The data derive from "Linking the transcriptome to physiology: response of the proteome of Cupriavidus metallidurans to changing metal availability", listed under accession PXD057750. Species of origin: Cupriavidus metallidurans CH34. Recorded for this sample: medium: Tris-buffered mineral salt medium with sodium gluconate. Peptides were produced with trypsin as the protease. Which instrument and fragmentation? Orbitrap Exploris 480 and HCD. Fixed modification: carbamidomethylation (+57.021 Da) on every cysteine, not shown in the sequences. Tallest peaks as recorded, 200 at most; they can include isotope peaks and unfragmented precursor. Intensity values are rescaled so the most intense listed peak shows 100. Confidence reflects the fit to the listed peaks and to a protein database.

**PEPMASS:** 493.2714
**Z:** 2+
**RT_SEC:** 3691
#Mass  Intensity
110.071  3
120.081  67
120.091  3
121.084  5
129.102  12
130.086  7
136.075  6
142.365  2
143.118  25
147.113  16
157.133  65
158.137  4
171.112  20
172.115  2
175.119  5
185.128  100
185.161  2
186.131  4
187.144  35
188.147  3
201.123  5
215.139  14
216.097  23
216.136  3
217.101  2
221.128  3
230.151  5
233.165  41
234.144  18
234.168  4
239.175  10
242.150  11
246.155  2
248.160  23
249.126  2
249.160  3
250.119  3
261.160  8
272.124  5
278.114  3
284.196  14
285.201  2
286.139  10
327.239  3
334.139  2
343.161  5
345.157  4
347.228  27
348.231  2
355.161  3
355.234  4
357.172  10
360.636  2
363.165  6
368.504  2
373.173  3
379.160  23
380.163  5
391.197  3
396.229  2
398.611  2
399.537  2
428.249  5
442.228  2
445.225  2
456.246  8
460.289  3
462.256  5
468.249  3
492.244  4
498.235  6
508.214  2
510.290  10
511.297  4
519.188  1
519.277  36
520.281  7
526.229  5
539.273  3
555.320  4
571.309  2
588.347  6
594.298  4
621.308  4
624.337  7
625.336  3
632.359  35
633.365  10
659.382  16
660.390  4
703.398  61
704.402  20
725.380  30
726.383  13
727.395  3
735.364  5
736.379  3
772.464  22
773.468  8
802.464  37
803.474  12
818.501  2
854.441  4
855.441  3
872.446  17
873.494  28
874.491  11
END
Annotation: 147.11 y1 +K, 234.14 y2 +S, 347.23 y3 +L, 510.29 y4 +Y, 624.34 y5 +N, 725.38 y6 +T, 872.45 y7 +F, 261.16 b2 +IF, 129.10 y1-18, 130.09 y1-17, 216.14 y2-18, 854.44 y7-18, 621.31 b5-18, 735.36 b6-17, 233.17 a2, 345.16 FTN-18 internal, 363.17 FTN internal, 379.16 TNY internal, 391.20 NYL internal, 492.24 TNYL internal, 526.23 FTNY internal, 120.08 immonium F, 136.08 immonium Y, 121.08 immonium F 13C, 234.17 a2 13C, 348.23 y3 13C, 380.16 TNY internal 13C, 511.30 y4 13C, 625.34 y5 13C, 726.38 y6 13C, 855.44 y7-18 13C
Peptide: IFTNYLSK
Confidence in the match: 99%
Mods: none
Calculated mass: 984.5280 Da
Intensity explained: 31%
Backbone bonds with an ion: 7 of 7
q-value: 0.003
Protein's organism: Cupriavidus metallidurans
Peptide ends: one end was not made by the enzyme
Stretches of unproven order: none